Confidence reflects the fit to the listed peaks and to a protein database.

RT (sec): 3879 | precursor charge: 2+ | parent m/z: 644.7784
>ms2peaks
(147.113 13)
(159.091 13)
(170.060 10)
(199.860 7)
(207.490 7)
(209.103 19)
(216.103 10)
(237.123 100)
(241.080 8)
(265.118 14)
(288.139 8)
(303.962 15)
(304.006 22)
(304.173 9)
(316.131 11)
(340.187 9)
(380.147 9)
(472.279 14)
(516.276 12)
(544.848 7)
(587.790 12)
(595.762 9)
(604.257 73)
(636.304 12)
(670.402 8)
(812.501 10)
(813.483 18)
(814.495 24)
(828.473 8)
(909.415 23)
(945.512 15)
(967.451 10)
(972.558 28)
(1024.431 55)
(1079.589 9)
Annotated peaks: 147.113 = y1 +K, 636.304 = y5, 909.415 = y7 +SW, 1024.431 = y8 +D, 265.118 = b2 +TY, 380.147 = b3 +D, 237.123 = a2, 159.091 = Imm-W
Peptide call: TYDSWDSWTK - 0.90
Mods: none; Molecular formula: C59H77N13O20; Mass error: +1.1 ppm; Share of listed intensity explained: 38%; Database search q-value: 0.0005; From protein: Phosphodiesterase (pde6a, Q800E7); Taxon: Danio rerio; Precursor neutral mass: 1287.542 Da; Residues whose order the peaks leave open: T1-Y2, S4-W5, D6-T9

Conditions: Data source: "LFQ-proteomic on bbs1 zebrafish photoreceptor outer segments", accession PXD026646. Sample from Danio rerio. Outer segments isolated from dissected retinae, sucrose gradient enrichment, iST kit digestion (trypsin), iRT spike-in; nanoLC C18 (M-Class) on Q Exactive HF-X, DDA top20 HCD, label-free quantification. Experimental condition: material: photoreceptor outer segments (retina); genotype: bbs1 knockout; time: adult, 5 months; extract: sucrose gradient enriched outer segments. Cleavage enzyme: trypsin. Dissociation method: HCD.